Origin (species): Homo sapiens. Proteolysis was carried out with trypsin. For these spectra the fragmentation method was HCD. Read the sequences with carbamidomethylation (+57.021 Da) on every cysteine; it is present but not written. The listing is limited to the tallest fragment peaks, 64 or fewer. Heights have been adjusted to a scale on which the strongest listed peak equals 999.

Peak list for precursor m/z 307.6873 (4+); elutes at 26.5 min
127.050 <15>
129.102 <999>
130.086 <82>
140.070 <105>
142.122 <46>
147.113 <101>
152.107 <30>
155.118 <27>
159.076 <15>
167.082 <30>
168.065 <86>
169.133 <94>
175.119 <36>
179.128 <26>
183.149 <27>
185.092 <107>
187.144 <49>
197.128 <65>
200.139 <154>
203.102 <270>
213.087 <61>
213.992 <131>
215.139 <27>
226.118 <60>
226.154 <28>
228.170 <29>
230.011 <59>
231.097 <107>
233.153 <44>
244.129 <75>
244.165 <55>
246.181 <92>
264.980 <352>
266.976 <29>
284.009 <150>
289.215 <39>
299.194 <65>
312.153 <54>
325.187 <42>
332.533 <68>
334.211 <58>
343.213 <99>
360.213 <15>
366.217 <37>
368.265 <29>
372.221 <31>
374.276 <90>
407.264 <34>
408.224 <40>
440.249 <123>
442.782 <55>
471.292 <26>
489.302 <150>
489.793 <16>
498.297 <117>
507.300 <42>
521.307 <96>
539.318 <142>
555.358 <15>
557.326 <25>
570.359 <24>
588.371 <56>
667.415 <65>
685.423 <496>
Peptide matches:
- LTEAKPVDKVK | 99%
Error: -2.7 ppm; Protein match: Large ribosomal subunit protein bL12m (MRPL12, P52815); Protein's organism: Homo sapiens; Measured neutral mass: 1226.720 Da; Stretches of unproven order: none
What each peak is:
127.050 <15> [none]
129.102 <999> [y1-H2O]
130.086 <82> [y1-NH3]
140.070 <105> [none]
142.122 <46> [none]
147.113 <101> [y1]
152.107 <30> [none]
155.118 <27> [none]
159.076 <15> [none]
167.082 <30> [none]
168.065 <86> [none]
169.133 <94> [none]
175.119 <36> [none]
179.128 <26> [y3-NH3^2]
183.149 <27> [none]
185.092 <107> [none]
187.144 <49> [a2]
197.128 <65> [b2-H2O]
200.139 <154> [none]
203.102 <270> [none]
213.087 <61> [none]
213.992 <131> [none]
215.139 <27> [b2]
226.118 <60> [none]
226.154 <28> [none]
228.170 <29> [y2-H2O]
230.011 <59> [none]
231.097 <107> [none]
233.153 <44> [none]
244.129 <75> [none]
244.165 <55> [none]
246.181 <92> [y2]
264.980 <352> [none]
266.976 <29> [none]
284.009 <150> [none]
289.215 <39> [none]
299.194 <65> [none]
312.153 <54> [int. PVD]
325.187 <42> [none]
332.533 <68> [none]
334.211 <58> [y6-H2O^2]
343.213 <99> [y6^2]
360.213 <15> [none]
366.217 <37> [none]
368.265 <29> [none]
372.221 <31> [y10^3]
374.276 <90> [y3]
407.264 <34> [y7^2]
408.224 <40> [none]
440.249 <123> [int. KPVD]
442.782 <55> [y8^2]
471.292 <26> [y4-H2O]
489.302 <150> [y4]
489.793 <16> [none]
498.297 <117> [y9-H2O^2]
507.300 <42> [y9^2]
521.307 <96> [none]
539.318 <142> [int. PVDKV]
555.358 <15> [none]
557.326 <25> [none]
570.359 <24> [y5-H2O]
588.371 <56> [y5]
667.415 <65> [y6-H2O]
685.423 <496> [y6]